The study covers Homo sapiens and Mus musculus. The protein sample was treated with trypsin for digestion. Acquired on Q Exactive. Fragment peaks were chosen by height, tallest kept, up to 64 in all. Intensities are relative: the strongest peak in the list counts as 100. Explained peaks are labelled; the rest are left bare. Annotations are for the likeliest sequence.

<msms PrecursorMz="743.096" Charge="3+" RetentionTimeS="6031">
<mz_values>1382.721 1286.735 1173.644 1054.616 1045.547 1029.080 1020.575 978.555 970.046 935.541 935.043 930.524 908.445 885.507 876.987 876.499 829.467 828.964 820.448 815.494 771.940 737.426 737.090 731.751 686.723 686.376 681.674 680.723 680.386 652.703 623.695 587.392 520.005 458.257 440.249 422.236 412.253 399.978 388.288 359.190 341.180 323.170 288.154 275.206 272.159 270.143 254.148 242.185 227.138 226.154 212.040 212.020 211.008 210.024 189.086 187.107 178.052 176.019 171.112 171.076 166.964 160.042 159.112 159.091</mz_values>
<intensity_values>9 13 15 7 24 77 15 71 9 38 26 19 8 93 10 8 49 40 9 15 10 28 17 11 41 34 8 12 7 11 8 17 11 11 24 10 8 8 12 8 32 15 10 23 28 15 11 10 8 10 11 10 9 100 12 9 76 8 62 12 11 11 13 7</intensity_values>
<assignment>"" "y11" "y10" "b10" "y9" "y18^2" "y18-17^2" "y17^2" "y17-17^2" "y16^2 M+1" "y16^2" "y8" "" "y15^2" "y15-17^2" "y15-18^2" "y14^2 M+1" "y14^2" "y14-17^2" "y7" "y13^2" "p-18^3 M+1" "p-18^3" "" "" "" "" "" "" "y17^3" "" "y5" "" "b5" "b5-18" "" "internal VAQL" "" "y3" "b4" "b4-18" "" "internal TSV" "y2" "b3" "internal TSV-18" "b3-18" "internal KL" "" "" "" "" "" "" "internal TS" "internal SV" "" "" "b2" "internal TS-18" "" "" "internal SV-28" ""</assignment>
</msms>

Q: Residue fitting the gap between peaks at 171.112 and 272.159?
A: Difference 101.047, in line with threonine (T) (residue mass 101.048).

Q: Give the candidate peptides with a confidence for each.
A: GLTSVINQKLKDDEVAQLKK
Confidence: confident, 99%
Other contenders: none